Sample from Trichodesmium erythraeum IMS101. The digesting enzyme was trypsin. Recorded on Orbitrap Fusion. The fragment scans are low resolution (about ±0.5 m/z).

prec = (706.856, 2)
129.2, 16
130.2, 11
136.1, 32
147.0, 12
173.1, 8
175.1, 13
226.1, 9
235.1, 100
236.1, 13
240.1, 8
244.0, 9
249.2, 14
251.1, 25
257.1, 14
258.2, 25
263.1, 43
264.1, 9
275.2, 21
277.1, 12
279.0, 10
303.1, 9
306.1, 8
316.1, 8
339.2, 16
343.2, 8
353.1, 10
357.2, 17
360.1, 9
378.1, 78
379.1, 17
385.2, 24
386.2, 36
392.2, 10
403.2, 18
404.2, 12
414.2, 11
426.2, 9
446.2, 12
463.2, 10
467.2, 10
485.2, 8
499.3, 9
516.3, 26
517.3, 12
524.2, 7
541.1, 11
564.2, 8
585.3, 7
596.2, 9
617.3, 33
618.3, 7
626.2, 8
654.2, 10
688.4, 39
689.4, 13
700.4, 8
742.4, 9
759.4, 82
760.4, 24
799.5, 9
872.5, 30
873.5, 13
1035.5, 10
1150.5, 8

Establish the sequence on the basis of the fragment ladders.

From precursor m/z 706.856 and charge 2+, the neutral mass comes to 1411.697 Da.

y series, C-terminal residue first, counted from water plus a proton (19.018):
y1 147.0: +128.0 = K/Q
y2 275.2: +128.2 = K/Q
y3 403.2: +128.0 = K/Q
y4 516.3: +113.1 = L/I
y5 617.3: +101.0 = T
y6 688.4: +71.1 = A
y7 759.4: +71.0 = A
y8 872.5: +113.1 = L/I
y9 1035.5: +163.0 = Y
y10 1150.5: +115.0 = D
End of the y ladder to MH+: 262.2 = a gap consistent with D + F, or D + M(+15.99), or M + M, or V + Y

Reading the b ions from the N-terminus, with a proton (1.007) as the start:
b2 263.1: +262.1 = a gap consistent with D + F, or D + M(+15.99), or M + M, or V + Y
b3 378.1: +115.0 = D
b4 541.1: +163.0 = Y
b5 654.2: +113.1 = L/I

So far the sequence reads [gap 262.1]DYLAATL(K/Q)(K/Q)(K/Q), with masses in place of the unread parts. Each L may be isoleucine.

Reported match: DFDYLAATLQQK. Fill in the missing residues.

DF weighs 262.095, for the gap of 262.1.
The peptide's calculated mass is 1411.698 Da.

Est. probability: 0.99
Labelled peaks: y1 147.0, y2 275.2, y3 403.2, y4 516.3, y5 617.3, y6 688.4, y7 759.4, y8 872.5, y9 1035.5, y10 1150.5, b2 263.1, b3 378.1, b4 541.1, b5 654.2, y2-H2O 257.1, y2-NH3 258.2, y3-H2O 385.2, y3-NH3 386.2, y4-NH3 499.3, y7-NH3 742.4, b3-H2O 360.1, b4-NH3 524.2, a2 235.1, a5 626.2, Imm-Y 136.1, b3 13C 379.1, y4 13C 517.3, y5 13C 618.3, y6 13C 689.4, y7 13C 760.4, y8 13C 873.5